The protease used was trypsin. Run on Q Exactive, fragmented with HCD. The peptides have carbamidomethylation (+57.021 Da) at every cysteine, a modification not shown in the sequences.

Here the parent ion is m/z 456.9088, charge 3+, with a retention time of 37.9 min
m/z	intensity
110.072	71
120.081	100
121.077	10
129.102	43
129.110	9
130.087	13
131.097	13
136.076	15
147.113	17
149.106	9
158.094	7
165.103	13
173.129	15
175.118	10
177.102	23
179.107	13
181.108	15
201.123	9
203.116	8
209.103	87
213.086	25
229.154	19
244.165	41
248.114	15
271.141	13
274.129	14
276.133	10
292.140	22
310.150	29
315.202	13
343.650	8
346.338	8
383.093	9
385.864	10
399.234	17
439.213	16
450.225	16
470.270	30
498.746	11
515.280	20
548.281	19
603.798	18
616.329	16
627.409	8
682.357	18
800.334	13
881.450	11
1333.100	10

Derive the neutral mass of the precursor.
1367.705 Da, calculated as (m/z − 1.00728) × 3.

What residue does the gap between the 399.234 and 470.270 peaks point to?
A gap of 71.036 fits alanine (A), residue mass 71.037.

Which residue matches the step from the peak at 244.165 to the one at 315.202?
Peak-to-peak difference 71.037; matches alanine (A), residue mass 71.037.

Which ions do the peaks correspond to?
* 129.102 = y(1)-18
* 244.165 = y(2)
* 470.270 = b(6)
* 515.280 = y(5)
* 682.357 = b(8)
* 399.234 = b(5)
* 147.113 = y(1)
* 616.329 = y(6)
* 450.225 = y(9)(2+)
* 271.141 = int AAGA
* 315.202 = y(3)
* 130.087 = y(1)-17

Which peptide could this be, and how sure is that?
KAAGAAPDATAEAPK
Certainty: 0.99

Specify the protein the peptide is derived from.
Photosystem I reaction center subunit II, chloroplastic (LOC112293225, A9REG3), residues 53 to 67.

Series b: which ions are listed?
b5, b6 and b8.

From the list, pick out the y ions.
y1, y2, y3, y5, y6 and y9.